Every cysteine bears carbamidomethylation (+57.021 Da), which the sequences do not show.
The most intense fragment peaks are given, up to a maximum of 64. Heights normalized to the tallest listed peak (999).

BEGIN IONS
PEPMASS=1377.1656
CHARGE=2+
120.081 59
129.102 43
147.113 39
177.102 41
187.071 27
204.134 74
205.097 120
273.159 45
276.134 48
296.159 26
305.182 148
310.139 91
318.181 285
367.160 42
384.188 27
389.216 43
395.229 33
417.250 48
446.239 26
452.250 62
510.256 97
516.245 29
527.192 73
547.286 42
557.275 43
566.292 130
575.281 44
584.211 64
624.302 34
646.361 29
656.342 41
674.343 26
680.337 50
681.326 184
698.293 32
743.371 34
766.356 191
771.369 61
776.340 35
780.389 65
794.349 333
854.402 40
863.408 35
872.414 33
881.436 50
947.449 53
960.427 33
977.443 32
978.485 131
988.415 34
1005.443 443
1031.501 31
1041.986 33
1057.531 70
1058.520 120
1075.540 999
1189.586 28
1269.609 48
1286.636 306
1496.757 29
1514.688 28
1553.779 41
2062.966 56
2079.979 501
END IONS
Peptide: GFLVAGEPPDGCGPLPNPPTVDNFTGK - high, 99%
Mods: only the fixed ones | Molecular formula: C123H185N31O39S | Mass error: -0.0 ppm | Intensity explained: 67% | Backbone bonds with an ion: 16 of 26 | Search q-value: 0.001 | Precursor neutral mass: 2752.317 Da
Explained peaks:
imm F	120.081
y1-H2O	129.102
y1	147.113
a2	177.102
internal GE	187.071
y2	204.134
b2	205.097
internal PPT	296.159
y3	305.182
internal PPD	310.139
b3	318.181
internal PPDG	367.160
internal PPTV	395.229
b4	417.250
y4	452.250
internal PPTVD	510.256
internal PPDGC	527.192
y5	566.292
internal PPDGCG	584.211
internal PPTVDN	624.302
b7-H2O	656.342
y6	681.326
y7	780.389
y8	881.436
y9	978.485
y10-H2O	1057.531
y10-NH3	1058.520
y10	1075.540
y11	1189.586
y12-NH3	1269.609
y12	1286.636
y20-NH3	2062.966
y20	2079.979

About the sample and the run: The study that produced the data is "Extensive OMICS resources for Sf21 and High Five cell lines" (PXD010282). Species in the dataset: Spodoptera frugiperda and Trichoplusia ni. Digestion: trypsin. Charge deconvolution was applied to those fragments whose charge was readable.